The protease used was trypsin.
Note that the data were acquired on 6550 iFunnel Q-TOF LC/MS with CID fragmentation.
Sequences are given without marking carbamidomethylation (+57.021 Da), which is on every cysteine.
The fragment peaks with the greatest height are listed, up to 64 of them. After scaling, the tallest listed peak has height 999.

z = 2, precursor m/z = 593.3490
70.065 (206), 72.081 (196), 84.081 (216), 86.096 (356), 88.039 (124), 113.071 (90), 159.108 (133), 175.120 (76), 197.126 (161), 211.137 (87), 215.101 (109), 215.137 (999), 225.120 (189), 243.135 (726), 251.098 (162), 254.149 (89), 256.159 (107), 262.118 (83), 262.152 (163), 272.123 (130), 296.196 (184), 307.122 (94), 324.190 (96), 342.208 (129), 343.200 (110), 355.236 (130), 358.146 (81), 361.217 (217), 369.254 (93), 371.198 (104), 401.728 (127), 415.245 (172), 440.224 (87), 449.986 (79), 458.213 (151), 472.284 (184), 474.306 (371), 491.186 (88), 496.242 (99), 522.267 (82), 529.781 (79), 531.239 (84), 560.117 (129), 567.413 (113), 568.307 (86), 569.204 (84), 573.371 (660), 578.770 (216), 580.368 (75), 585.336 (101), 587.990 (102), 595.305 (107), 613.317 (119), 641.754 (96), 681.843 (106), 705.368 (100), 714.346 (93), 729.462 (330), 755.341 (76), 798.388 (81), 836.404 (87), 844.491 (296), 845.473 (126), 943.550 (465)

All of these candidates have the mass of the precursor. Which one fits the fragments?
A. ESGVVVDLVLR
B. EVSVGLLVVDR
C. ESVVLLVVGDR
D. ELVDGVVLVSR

D: ELVDGVVLVSR.

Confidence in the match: 0.99
Assigned peaks:
72.081 → imm. V
86.096 → imm. L/I
88.039 → imm. D
175.120 → y1+
215.137 → a2+
225.120 → b2-H2O+
243.135 → b2+
262.152 → y2+
272.123 → internal VDG
324.190 → b3-H2O+
342.208 → b3+
361.217 → y3+
472.284 → y9++
474.306 → y4+
496.242 → b5-H2O+
573.371 → y5+
595.305 → b6-H2O+
613.317 → b6+
729.462 → y7+
844.491 → y8+
943.550 → y9+